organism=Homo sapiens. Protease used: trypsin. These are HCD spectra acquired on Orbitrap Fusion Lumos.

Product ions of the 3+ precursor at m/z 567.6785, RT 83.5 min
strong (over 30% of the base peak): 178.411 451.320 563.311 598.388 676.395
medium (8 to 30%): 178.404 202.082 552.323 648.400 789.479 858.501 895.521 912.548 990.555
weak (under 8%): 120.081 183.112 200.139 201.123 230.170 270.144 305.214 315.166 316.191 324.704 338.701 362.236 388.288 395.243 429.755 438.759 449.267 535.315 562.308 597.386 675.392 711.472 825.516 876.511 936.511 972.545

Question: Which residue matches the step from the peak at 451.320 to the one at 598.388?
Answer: That is a gap of 147.068, so it matches phenylalanine (F) (residue mass 147.068).

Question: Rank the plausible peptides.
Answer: (tmtpro)-GSNIISNLFK(tmtpro)
Reliability: 99%

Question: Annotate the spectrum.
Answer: y1 = 451.320, y2 = 598.388, y3 = 711.472, y4 = 825.516, y5 = 912.548, b1 = 362.236, b2 = 449.267, b3 = 563.311, b4 = 676.395, b5 = 789.479, b6 = 876.511, b7 = 990.555, y5-NH3 = 895.521, b6-H2O = 858.501, b7-H2O = 972.545, a3 = 535.315, a4 = 648.400, int. IS-H2O = 183.112, int. IS = 201.123, int. SN = 202.082, int. SNI = 315.166, imm(F) = 120.081, cleaved tag = 305.214

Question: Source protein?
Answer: CD81 antigen (CD81, P60033), residues 178 to 187.